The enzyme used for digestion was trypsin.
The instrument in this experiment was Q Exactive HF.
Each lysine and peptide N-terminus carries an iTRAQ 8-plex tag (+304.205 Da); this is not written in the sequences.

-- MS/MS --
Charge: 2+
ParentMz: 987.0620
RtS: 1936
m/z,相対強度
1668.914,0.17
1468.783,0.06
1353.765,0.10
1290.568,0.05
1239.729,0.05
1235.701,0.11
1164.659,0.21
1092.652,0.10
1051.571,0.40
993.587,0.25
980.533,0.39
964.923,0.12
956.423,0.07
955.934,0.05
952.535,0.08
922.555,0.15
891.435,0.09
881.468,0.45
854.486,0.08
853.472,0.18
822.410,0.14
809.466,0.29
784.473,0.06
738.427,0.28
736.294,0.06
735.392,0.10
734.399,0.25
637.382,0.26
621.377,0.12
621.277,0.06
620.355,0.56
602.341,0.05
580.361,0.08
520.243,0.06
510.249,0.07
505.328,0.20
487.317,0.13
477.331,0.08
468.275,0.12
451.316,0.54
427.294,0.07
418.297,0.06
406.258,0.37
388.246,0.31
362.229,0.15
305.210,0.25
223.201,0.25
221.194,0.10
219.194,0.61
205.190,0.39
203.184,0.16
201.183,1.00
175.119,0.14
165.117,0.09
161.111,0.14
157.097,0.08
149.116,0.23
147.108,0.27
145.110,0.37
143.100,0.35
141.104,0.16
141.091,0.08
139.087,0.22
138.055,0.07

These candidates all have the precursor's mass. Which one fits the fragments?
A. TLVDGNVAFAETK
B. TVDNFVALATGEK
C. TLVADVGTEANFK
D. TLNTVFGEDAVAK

The answer is B.

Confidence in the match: almost certain, 99%
Matched peaks: 305.210 is tag ion, 406.258 is b1, 451.316 is y1, 477.331 is a2, 487.317 is b2-H2O, 505.328 is b2, 580.361 is y2, 602.341 is b3-H2O, 620.355 is b3, 637.382 is y3, 734.399 is b4, 738.427 is y4, 809.466 is y5, 853.472 is a5, 881.468 is b5, 922.555 is y6, 952.535 is a6, 980.533 is b6, 993.587 is y7, 1051.571 is b7, 1092.652 is y8, 1164.659 is b8, 1235.701 is b9, 1239.729 is y9, 1353.765 is y10, 1468.783 is y11